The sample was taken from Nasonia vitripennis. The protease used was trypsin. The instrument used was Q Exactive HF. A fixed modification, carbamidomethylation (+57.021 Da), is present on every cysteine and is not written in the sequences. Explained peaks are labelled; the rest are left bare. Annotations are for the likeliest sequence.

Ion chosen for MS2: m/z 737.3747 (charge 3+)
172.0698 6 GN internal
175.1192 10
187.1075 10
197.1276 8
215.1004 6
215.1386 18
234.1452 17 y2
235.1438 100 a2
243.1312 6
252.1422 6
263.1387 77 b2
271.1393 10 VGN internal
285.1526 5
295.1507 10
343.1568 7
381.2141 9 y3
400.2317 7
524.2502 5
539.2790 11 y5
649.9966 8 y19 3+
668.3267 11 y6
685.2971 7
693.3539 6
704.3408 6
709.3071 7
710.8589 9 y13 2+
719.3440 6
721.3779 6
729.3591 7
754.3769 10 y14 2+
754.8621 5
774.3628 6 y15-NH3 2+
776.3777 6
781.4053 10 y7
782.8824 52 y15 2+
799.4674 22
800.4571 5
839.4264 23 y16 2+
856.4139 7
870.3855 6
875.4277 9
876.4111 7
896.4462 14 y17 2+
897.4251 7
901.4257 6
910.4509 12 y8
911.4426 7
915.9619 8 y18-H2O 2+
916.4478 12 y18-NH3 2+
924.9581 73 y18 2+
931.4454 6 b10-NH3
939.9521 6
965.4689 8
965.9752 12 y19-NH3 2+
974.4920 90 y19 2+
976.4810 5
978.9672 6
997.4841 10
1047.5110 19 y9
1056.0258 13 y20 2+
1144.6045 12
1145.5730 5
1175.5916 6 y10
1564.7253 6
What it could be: {"VYVGNLGSSASKHEIESAFSK": "near certain, 99%"}
Modified residues: none | Elemental formula: C97H152N26O33 | Calculated mass: 2209.1015 Da | Backbone bonds with an ion: 16 of 20